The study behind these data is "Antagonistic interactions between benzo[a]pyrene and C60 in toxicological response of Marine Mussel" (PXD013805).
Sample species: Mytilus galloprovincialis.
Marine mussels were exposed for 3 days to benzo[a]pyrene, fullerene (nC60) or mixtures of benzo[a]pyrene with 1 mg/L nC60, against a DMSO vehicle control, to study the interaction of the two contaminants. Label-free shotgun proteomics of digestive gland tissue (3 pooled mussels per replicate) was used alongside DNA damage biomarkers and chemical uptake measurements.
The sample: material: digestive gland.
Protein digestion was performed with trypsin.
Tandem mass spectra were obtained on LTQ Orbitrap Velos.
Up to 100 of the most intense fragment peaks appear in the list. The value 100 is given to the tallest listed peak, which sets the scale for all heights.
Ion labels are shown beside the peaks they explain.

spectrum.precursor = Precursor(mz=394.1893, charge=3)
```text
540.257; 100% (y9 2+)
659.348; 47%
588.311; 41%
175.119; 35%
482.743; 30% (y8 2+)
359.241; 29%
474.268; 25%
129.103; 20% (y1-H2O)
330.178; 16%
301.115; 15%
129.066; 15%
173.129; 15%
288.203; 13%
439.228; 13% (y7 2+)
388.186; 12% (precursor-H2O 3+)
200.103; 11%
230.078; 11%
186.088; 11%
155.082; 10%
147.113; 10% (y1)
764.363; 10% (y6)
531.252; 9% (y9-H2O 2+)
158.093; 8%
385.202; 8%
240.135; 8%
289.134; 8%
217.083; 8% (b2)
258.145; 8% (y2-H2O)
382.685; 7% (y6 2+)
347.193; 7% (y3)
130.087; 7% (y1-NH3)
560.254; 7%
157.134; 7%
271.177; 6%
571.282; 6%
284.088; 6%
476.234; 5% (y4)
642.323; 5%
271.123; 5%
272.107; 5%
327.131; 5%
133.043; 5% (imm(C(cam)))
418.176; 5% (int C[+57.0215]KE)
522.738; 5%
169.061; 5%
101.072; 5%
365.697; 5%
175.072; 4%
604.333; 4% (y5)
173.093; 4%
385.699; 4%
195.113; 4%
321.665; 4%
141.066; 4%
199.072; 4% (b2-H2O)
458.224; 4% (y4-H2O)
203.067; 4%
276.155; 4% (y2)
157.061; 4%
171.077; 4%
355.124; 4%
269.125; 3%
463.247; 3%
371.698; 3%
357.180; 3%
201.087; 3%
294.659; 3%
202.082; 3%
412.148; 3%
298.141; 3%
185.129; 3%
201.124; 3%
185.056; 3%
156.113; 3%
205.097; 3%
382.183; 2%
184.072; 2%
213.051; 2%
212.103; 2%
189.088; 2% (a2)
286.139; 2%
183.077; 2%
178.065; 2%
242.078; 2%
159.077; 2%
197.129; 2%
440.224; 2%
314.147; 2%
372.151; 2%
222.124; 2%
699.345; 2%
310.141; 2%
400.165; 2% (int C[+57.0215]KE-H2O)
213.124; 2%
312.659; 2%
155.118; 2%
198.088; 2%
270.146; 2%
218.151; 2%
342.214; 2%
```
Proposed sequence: TN[+0.9840]SIC[+57.0215]KEAEK
Match confidence: 0.99
Formula: C47H81N13O20S
Calculated monoisotopic mass: 1179.5442 Da
Mass error: +1.6 ppm
Explained intensity: 34%
Source protein: Uncharacterized protein (MGAL_10B075831, A0A8B6FBQ4)
Location: 51-60
Measured neutral mass: 1179.546 Da
Residues whose order the peaks leave open: none